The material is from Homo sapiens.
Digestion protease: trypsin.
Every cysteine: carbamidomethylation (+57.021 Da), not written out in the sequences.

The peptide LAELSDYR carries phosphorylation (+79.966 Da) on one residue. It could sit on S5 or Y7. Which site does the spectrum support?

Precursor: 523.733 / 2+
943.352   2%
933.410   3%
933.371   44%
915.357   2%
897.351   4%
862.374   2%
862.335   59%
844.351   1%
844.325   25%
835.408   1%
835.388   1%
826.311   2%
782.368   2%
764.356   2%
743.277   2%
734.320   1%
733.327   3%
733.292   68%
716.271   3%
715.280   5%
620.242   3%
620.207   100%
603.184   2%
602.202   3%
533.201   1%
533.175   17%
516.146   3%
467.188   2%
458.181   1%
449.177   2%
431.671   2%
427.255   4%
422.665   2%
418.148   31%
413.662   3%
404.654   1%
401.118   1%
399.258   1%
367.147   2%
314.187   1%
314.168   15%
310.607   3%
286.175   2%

The site turns out to be Y7: LAELSDY[Phospho]R. Supporting ion data: y2 at 418.148 and y3 at 533.175. Fit: Y7, not S5.

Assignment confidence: 99%
Interpreted peaks:
418.15,y2 +Y[Phospho]R
533.18,y3 +D
620.21,y4 +S
310.61,y4²⁺
733.29,y5 +L
367.15,y5²⁺
862.34,y6 +E
431.67,y6²⁺
933.37,y7 +A
467.19,y7²⁺
314.17,b3 +LAE
427.26,b4 +L
401.12,y2-NH3
516.15,y3-NH3
602.20,y4-H2O
603.18,y4-NH3
715.28,y5-H2O
716.27,y5-NH3
844.33,y6-H2O
422.67,y6-H2O²⁺
915.36,y7-H2O
458.18,y7-H2O²⁺
286.18,a3
399.26,a4